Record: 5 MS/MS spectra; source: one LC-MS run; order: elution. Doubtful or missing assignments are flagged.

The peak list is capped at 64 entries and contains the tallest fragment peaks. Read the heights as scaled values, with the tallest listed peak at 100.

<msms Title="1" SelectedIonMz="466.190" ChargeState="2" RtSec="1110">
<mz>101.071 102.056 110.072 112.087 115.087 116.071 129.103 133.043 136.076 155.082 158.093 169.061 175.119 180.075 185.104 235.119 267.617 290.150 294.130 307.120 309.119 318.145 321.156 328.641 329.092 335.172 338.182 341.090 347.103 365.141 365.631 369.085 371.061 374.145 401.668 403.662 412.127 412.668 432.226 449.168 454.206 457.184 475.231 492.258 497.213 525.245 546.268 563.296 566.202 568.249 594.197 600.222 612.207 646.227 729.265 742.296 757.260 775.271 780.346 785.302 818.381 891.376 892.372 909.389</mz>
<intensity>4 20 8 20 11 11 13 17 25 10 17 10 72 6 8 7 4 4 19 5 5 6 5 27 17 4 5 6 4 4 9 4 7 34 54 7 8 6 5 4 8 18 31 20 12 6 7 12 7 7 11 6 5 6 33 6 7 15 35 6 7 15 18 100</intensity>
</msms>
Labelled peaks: y1 = 175.119, y2 = 338.182, y4 = 492.258, y5 = 563.296, y7 = 780.346, b3 = 369.085, b6 = 594.197, b7 = 757.260, y1-NH3 = 158.093, y2-NH3 = 321.156, y4-NH3 = 475.231, y5-NH3 = 546.268, a3 = 341.090, a6 = 566.202, a7 = 729.265, precursor-H2O^2+ = 457.184, int. PGY = 318.145, imm(R-NH3) = 112.087, imm(C(cam)) = 133.043, imm(Y) = 136.076
Peptide candidates:
- EGC[+57.0215]APGYR and a sodium ion in place of a proton (+21.982 Da), position not fixed by the fragments (prob. 0.90)
Precursor neutral mass: 930.365 Da

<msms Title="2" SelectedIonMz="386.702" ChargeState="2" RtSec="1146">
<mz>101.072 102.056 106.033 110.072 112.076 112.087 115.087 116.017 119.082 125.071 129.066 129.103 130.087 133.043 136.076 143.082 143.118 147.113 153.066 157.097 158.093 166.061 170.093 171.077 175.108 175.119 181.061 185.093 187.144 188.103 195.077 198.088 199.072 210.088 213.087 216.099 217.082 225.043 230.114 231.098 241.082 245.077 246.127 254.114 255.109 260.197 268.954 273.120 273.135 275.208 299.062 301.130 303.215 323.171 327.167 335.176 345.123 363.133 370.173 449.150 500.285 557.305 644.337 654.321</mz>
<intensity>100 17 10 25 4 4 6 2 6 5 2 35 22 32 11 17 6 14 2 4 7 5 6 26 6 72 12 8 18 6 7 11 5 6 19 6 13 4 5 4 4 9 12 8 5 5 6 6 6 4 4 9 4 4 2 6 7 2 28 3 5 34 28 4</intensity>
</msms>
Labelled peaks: y1 = 175.119, y4 = 500.285, y5 = 557.305, y6 = 644.337, b1 = 129.066, b2 = 216.099, b3 = 273.120, y1-NH3 = 158.093, y3-NH3 = 370.173, b2-H2O = 198.088, b3-H2O = 255.109, a1 = 101.072, a2 = 188.103, imm(R-NH3) = 112.087
Peptide candidates:
- [+57.0215]-ASGIPDR (prob. 0.80)
- anything else (prob. 0.20)
Precursor neutral mass: 771.389 Da

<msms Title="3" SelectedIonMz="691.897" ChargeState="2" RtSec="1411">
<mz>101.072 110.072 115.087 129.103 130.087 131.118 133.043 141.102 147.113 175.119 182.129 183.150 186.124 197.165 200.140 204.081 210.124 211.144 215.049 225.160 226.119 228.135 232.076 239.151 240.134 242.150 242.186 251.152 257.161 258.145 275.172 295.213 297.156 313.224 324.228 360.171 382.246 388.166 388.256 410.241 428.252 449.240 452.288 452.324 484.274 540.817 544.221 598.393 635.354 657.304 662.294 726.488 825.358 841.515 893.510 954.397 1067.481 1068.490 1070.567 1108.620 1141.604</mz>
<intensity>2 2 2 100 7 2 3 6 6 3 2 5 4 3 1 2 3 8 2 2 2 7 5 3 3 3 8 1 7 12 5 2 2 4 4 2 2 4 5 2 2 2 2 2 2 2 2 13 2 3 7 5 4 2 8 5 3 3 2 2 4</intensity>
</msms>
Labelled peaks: y1 = 175.119, y10 = 1070.567, y11 = 1141.604, b2 = 242.186, b3 = 313.224, b11^2+ = 540.817, b2-NH3 = 225.160, b3-H2O = 295.213, imm(Q) = 101.072
Peptide candidates:
- KLAPK[+57.0215]ASGAAQQR (prob. 0.35)
- anything else (prob. 0.65)
Precursor neutral mass: 1381.779 Da

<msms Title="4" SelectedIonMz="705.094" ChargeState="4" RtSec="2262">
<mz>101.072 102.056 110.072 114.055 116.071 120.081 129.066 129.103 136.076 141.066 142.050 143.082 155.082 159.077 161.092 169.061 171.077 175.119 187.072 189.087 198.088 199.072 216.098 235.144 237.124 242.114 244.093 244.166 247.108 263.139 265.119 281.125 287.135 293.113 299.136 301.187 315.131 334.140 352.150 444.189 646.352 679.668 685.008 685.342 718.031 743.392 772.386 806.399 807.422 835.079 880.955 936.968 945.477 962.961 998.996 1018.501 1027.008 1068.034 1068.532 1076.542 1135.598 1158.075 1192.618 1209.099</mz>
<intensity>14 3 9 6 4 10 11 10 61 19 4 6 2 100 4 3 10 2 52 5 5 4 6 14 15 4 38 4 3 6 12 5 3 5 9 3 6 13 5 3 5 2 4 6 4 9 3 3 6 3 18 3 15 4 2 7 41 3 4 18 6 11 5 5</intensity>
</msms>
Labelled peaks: y2 = 244.166, y10 = 1135.598, y11^2+ = 646.352, y12^2+ = 743.392, y13^2+ = 807.422, y14^2+ = 880.955, y15^2+ = 945.477, y16^2+ = 1027.008, y16^3+ = 685.008, y17^2+ = 1076.542, y17^3+ = 718.031, y18^2+ = 1158.075, y18^3+ = 772.386, y20^3+ = 835.079, b2 = 187.072, b3 = 244.093, b4 = 315.131, y1-H2O = 129.103, y15-NH3^2+ = 936.968, y16-NH3^2+ = 1018.501, y17-NH3^2+ = 1068.034, b2-H2O = 169.061, a2 = 159.077, a3 = 216.098, a4 = 287.135, int. AG = 129.066, int. ST-CO = 161.092, int. ST-H2O = 171.077, int. ST = 189.087, int. YV-CO = 235.144, int. TY-CO = 237.124, int. TY-H2O = 247.108, int. YV = 263.139, int. TY = 265.119, int. YE = 293.113, int. STY-H2O = 334.140, int. STY = 352.150, imm(Q) = 101.072, imm(E) = 102.056, imm(H) = 110.072, imm(F) = 120.081, imm(Y) = 136.076, y16^3+ 13C = 685.342, y17-NH3^2+ 13C = 1068.532
Peptide candidates:
- DAGASTYVYEFQH[+57.0215]RPSFSSVMRPK (prob. 0.70)
- anything else (prob. 0.30)
Precursor neutral mass: 2816.347 Da

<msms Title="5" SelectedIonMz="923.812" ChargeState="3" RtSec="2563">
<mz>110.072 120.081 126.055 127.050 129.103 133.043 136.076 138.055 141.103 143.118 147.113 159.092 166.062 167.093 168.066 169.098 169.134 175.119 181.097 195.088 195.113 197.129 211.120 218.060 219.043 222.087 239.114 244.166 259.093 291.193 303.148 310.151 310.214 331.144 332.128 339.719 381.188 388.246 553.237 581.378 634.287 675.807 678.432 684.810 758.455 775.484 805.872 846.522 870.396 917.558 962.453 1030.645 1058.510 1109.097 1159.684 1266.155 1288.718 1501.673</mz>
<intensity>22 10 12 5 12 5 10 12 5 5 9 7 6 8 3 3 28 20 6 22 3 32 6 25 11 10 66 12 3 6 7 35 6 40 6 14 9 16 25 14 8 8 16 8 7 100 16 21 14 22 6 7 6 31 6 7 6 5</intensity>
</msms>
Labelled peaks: none
Peptide candidates: none found
Precursor neutral mass: 2768.414 Da

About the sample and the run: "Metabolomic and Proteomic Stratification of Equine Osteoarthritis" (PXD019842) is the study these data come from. Sample organism: Equus caballus. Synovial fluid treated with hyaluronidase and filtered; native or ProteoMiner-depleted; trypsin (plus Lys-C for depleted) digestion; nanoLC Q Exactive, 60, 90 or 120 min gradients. The sample: material: synovial fluid; extract: native (no depletion). Digestion of the proteins employed trypsin. The experiment used Q Exactive as its mass spectrometer.